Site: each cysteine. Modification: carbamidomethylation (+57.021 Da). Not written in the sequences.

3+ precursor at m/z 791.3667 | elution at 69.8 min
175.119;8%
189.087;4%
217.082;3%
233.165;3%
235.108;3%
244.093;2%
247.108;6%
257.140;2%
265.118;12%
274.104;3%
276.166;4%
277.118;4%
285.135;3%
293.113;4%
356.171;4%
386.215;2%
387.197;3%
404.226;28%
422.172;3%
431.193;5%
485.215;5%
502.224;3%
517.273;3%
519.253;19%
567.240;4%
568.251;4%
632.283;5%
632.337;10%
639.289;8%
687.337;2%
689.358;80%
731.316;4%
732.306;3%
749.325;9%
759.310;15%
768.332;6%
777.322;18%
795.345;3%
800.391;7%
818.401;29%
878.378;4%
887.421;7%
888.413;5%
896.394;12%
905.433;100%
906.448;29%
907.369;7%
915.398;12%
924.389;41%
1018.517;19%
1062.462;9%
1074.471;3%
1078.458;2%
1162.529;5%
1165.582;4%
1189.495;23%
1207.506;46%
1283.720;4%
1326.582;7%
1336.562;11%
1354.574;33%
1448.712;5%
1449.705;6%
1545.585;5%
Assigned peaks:
ion	m/z
y1	175.119
y2	276.166
y3	404.226
y4	519.253
y5	632.337
y6	689.358
y7	818.401
y8	905.433
y9	1018.517
y10	1165.582
y13	1448.712
b2	293.113
b6	777.322
b7	924.389
b10	1207.506
b11	1354.574
y3-H2O	386.215
y3-NH3	387.197
y4-NH3	502.224
y7-H2O	800.391
y8-H2O	887.421
y8-NH3	888.413
b3-H2O	422.172
b6-H2O	759.310
b9-H2O	1074.471
b10-H2O	1189.495
b11-H2O	1336.562
a2	265.118
a6	749.325
a7	896.394
a11	1326.582
int(SE-CO)	189.087
int(SE)	217.082
int(DQ)	244.093
int(HF-CO)	257.140
int(SEG)	274.104
int(FE)	277.118
int(HF)	285.135
int(AHF)	356.171
int(FPAD)	431.193
int(FEAH)	485.215
y13 isotope	1449.705
Candidate: EYFEAHFPADFISEGLDQTR
Assignment confidence: 0.99
Formula: C108H150N26O35 | Precursor mass error: +1.1 ppm | Backbone bonds with an ion: 13 of 19 | Protein match: Isoleucine--tRNA ligase (ileS, A0AAE6ITW3) | Protein positions: 565-584

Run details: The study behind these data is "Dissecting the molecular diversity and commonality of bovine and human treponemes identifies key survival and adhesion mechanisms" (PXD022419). Proteins were subjected to digestion with trypsin. Instrument of acquisition: Q Exactive.